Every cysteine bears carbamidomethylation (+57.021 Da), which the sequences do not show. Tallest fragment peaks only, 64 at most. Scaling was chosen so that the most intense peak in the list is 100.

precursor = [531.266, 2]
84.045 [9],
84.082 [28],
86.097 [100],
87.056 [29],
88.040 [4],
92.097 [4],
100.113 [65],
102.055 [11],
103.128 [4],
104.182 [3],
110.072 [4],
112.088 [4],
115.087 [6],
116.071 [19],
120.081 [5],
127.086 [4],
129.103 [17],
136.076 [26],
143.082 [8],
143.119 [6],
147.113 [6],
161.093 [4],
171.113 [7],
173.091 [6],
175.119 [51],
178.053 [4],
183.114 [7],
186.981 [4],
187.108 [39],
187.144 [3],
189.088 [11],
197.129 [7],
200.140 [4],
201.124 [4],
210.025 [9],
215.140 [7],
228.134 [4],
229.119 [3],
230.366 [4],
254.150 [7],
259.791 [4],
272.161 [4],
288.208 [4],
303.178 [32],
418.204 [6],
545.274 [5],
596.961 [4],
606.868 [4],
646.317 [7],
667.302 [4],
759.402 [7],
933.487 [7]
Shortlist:
  STNLDLDQR - 98%
Modifications: none
Chemical formula: C42H72N14O18
Calculated mass: 1060.5149 Da
Share of listed intensity explained: 42%
Cleavages seen: 6 of 8
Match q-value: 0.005
Order not fixed by the main ion series: S1-T2, D5-L6
Labelled peaks:
  84.045 imm Q-NH3
  86.097 imm L/I
  87.056 imm N
  88.040 imm D
  112.088 imm R-NH3
  161.093 a2
  175.119 y1
  189.088 b2
  303.178 y2
  418.204 y3
  646.317 y5
  759.402 y6

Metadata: For digestion, trypsin was used. Recorded on Q Exactive Plus. Peaks come from MaxQuant's processed lists, in which most multiply charged fragments are given as 1+.